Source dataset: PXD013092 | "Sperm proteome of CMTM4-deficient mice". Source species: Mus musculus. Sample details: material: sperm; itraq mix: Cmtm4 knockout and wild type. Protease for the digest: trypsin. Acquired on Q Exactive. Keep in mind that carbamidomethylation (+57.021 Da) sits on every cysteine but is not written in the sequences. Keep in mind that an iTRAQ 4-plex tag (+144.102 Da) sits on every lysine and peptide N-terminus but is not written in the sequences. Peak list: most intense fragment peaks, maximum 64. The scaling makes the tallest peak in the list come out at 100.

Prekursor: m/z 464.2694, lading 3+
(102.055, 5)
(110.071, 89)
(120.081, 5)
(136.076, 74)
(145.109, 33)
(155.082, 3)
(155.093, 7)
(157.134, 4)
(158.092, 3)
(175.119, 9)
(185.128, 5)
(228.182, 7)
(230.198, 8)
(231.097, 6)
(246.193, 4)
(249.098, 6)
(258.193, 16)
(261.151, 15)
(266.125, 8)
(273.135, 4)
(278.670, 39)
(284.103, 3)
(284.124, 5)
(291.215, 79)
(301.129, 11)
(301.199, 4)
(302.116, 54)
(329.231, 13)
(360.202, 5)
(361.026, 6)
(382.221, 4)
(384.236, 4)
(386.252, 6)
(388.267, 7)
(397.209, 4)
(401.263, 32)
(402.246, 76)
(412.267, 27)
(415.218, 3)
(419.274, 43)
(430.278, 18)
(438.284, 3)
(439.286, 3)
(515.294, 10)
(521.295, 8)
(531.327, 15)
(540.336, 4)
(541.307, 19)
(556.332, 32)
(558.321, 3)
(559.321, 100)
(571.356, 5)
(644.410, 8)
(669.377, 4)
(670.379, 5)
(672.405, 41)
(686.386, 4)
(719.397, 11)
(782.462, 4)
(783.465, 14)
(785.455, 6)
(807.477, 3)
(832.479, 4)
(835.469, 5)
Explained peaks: E immonium at 102.055; H immonium at 110.071; Y immonium at 136.076; intact tag at 145.109; a1 at 230.198; internal-TE at 231.097; b1 at 258.193; internal-HQ at 266.125; internal-YH-CO at 273.135; y3²⁺ at 278.670; y1 at 291.215; internal-YH at 301.129; b2 at 329.231; y4²⁺ at 360.202; y2-H2O at 401.263; y2-NH3 at 402.246; b3-H2O at 412.267; internal-ATEL at 415.218; y2 at 419.274; b3 at 430.278; a4 at 531.327; b4-H2O at 541.307; y3 at 556.332; b4 at 559.321; a5 at 644.410; b5 at 672.405; y4 at 719.397; a6 at 807.477; y5 at 832.479; b6 at 835.469
Sequence: LATELYHQK (almost certain)
PTMs: only the fixed ones; Calculated monoisotopic mass: 1389.7860 Da; Mass error: +0.3 ppm; Bond coverage: 8 of 8; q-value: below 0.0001; From protein: Glutamine--fructose-6-phosphate aminotransferase [isomerizing] 1 (Gfpt1, P47856); Organism: Mus musculus; Observed mass: 1389.786 Da